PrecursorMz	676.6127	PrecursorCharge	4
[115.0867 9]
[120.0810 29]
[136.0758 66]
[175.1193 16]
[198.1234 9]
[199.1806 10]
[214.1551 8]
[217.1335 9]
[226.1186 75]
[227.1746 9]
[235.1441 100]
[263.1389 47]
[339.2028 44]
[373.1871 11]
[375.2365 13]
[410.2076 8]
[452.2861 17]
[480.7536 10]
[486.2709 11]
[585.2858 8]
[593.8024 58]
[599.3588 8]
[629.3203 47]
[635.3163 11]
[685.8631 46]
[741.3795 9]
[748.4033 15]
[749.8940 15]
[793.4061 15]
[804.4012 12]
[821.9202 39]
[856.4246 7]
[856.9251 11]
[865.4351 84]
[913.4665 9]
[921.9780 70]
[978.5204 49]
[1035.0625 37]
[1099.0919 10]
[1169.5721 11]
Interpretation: YVFPQIILSGSQLAPERHYEISR [0.99]
Formula: C124H191N33O35 | Intensity explained: 97% | Measured neutral mass: 2702.422 Da | Order taken from the database: Y1-V2, P15-E16, H18-E20, I21-S22
Labelled peaks: 120.0810 -> immonium F, 136.0758 -> immonium Y, 175.1193 -> y1, 198.1234 -> int. PQ-CO, 199.1806 -> int. II-CO, 226.1186 -> int. PQ, 227.1746 -> int. II, 235.1441 -> a2, 263.1389 -> b2, 339.2028 -> int. PQI, 373.1871 -> int. FPQ, 375.2365 -> y3, 410.2076 -> b3, 452.2861 -> int. PQII, 480.7536 -> y7 2+, 486.2709 -> y4-H2O, 585.2858 -> y9-NH3 2+, 593.8024 -> y9 2+, 629.3203 -> y10 2+, 635.3163 -> b5, 685.8631 -> y11 2+, 741.3795 -> y12-NH3 2+, 748.4033 -> b6, 749.8940 -> y12 2+, 793.4061 -> y13 2+, 804.4012 -> y6, 821.9202 -> y14 2+, 856.4246 -> y15-H2O 2+, 856.9251 -> y15-NH3 2+, 865.4351 -> y15 2+, 913.4665 -> y16-NH3 2+, 921.9780 -> y16 2+, 978.5204 -> y17 2+, 1035.0625 -> y18 2+, 1099.0919 -> y19 2+, 1169.5721 -> y9-NH3

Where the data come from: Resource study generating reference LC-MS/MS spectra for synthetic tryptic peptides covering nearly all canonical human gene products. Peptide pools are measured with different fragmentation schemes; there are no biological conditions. Recorded for this sample: run type: standard. Note that fragmentation was by HCD. Origin: chemical peptide synthesis.